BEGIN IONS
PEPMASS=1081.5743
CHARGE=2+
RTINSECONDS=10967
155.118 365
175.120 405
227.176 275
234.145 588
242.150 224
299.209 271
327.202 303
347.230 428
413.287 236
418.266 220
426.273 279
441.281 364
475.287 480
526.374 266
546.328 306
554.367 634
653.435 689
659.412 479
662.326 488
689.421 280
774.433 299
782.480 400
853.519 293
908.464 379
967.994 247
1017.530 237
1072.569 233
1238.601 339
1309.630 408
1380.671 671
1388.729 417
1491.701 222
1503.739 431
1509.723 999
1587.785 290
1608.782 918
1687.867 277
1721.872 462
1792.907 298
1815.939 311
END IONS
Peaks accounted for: 234.145 is y2, 347.230 is y3, 418.266 is y4, 475.287 is y5, 546.328 is y6, 659.412 is y7, 774.433 is y8, 1238.601 is y12, 1309.630 is y13, 1380.671 is y14, 1509.723 is y15, 1608.782 is y16, 1721.872 is y17, 1792.907 is y18, 967.994 is y20 2+, 1017.530 is y21 2+, 299.209 is b3, 441.281 is b5, 554.367 is b6, 653.435 is b7, 782.480 is b8, 853.519 is b9, 1388.729 is b14, 1503.739 is b15, 1687.867 is b17, 1815.939 is b19, 908.464 is b19 2+, 1491.701 is y15-H2O, 413.287 is a5, 526.374 is a6, 1072.569 is prec-H2O 2+, 242.150 is internal-VAA, 327.202 is internal-AAAL
Best hit: KVAAALVEAANNVDDLAGALSK + a sodium ion in place of a proton (+21.982 Da) (site open) (very likely)

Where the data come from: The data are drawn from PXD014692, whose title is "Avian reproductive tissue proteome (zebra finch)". The sample comes from Taeniopygia guttata. The study characterises the germline-restricted chromosome (GRC) of the zebra finch and tests whether GRC-linked gene paralogs are translated. Testes from seven males and ovaries from two females were analysed by gel-fractionated shotgun proteomics, searching for peptides specific to GRC-linked versus autosomal paralogs. Sample conditions: run type: fraction series; extract: RIPA buffer protein extract, SDS-PAGE in-gel tryptic digest. Digestion was done with trypsin. The spectra come from Q Exactive, and fragmentation was by HCD.